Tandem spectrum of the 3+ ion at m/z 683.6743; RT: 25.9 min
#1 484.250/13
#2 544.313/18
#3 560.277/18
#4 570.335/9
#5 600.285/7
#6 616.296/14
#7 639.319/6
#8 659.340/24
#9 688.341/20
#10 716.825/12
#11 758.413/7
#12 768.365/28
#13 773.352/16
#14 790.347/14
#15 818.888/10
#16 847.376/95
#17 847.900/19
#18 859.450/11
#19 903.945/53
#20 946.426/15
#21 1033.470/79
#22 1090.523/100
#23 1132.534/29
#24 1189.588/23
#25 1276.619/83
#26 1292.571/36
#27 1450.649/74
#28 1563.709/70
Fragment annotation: 544.313 (y5) | 659.340 (y6 +D) | 758.413 (y7 +V) | 859.450 (y8 +T) | 1090.523 (y10 +GC[Propionamide]) | 1189.588 (y11 +V) | 1276.619 (y12 +S) | 688.341 (y13^2 +V) | 768.365 (y14^2 +C[Carbamidomethyl]) | 818.888 (y15^2 +T) | 903.945 (y17^2 +LG)
Interpretation: EILGTC[Carbamidomethyl]VSVGC[Propionamide]TVDGKDPK (confidence 0.75); alternatively anything else (confidence 0.25)
Observed mass: 2048.001 Da

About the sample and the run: Material from Arabidopsis thaliana was analysed. Sample conditions: material: rosette leaf, StrepTactin affinity eluate. Protease used: trypsin. The mass spectrometer was Q Exactive.